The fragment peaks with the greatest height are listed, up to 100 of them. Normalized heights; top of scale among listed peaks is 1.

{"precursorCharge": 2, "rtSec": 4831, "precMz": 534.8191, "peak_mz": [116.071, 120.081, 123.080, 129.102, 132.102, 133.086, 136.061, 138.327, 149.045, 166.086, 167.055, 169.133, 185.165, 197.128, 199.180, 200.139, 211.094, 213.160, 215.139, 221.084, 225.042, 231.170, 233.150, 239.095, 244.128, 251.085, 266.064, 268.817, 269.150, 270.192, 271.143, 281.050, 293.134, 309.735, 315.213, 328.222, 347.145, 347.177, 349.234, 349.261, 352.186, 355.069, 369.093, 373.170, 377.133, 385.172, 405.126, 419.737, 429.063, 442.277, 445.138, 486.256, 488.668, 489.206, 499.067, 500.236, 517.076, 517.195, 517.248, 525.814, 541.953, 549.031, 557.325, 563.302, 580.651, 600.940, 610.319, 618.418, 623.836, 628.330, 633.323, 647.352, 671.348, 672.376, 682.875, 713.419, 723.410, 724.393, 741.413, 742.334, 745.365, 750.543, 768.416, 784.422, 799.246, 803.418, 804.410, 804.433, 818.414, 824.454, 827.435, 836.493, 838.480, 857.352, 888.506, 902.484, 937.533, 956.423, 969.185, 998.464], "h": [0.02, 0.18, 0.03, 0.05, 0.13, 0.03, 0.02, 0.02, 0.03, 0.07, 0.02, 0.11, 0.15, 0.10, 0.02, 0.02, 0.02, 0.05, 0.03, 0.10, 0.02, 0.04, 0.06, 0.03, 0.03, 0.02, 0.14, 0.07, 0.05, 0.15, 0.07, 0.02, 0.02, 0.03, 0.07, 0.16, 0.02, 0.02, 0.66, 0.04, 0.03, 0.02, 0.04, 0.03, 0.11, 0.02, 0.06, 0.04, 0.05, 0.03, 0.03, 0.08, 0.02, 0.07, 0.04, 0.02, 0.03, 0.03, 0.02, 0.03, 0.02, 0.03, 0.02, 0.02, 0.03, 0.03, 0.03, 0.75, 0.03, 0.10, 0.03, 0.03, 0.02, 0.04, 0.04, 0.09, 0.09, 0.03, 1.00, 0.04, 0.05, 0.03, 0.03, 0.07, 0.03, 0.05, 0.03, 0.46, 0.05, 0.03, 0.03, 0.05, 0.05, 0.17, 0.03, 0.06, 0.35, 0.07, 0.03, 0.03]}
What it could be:
1. KLQEEIPVL 95%
Mods: none | Formula: C49H85N11O15 | Theoretical neutral mass: 1067.6227 Da | Precursor error: +0.9 ppm | Intensity explained: 26% | Bond coverage: 4 of 8 | Protein's organism: Homo sapiens
Peaks accounted for: {"132.10": "y1", "213.16": "y2-H2O", "231.17": "y2", "328.22": "y3", "419.74": "b7(2+)", "500.24": "LQEE internal", "525.81": "p-H2O(2+)", "610.32": "b5-H2O", "628.33": "b5", "713.42": "a6", "724.39": "b6-NH3", "741.41": "b6", "937.53": "b8"}

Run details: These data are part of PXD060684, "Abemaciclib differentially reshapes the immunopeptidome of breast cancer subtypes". Sample organism: Homo sapiens. The sample: strain: CAMA-1; material: cell line; health: breast adenocarcinoma (HR+); treatment: abemaciclib. The experiment did not involve protease digestion of the sample. Recorded on LTQ FT.